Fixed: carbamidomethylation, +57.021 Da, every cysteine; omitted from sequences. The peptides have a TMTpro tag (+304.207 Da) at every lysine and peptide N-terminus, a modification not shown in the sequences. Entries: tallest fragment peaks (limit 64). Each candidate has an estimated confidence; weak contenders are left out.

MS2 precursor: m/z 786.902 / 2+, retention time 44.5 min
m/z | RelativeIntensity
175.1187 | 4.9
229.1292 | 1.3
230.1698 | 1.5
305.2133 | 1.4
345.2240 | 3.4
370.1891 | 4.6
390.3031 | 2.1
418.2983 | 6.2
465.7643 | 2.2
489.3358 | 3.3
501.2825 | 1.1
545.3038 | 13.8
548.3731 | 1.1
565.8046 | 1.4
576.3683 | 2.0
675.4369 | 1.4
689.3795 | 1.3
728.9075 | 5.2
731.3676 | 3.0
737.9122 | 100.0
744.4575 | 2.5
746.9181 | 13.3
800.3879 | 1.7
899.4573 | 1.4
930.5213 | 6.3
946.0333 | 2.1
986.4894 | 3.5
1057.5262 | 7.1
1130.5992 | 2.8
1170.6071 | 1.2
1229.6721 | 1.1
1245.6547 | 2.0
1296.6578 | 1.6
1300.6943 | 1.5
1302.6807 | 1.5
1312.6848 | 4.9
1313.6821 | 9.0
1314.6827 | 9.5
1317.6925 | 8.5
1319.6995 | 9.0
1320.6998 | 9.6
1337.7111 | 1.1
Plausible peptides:
1) LASVS[+79.9663]ADAEVAR [99%]
PTMs: phosphorylation on S5; Calculated mass: 1571.7881 Da; Protein: Microtubule-associated protein 2 (MAP2, P11137); Location: 819-830; Protein's organism: Homo sapiens; Measured neutral mass: 1571.789 Da; Order not fixed by the main ion series: A6-D7, A8-E9, V10-A11
Peaks accounted for: {"175.12": "y1", "345.22": "y3", "545.30": "y5", "731.37": "y7", "418.30": "b1", "489.34": "b2", "576.37": "b3", "675.44": "b4", "229.13": "y2-NH3", "800.39": "y8-H3PO4", "899.46": "y9-H3PO4", "986.49": "y10-H3PO4", "1057.53": "y11-H3PO4", "744.46": "b5-H3PO4", "930.52": "b7-H3PO4", "1130.60": "b9-H3PO4", "1229.67": "b10-H3PO4", "1300.69": "b11-H3PO4", "390.30": "a1", "548.37": "a3", "737.91": "precursor-H3PO4 2+", "305.21": "whole tag"}

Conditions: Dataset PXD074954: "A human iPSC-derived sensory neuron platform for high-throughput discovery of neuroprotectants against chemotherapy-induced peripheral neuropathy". The sample analysed here came from Homo sapiens. Sample conditions: run type: fraction series; extract: Fe-NTA phosphopeptide enrichment; fraction: 11. The peptides come from proteins digested with trypsin. The instrument was Orbitrap Ascend, and the fragmentation method was HCD.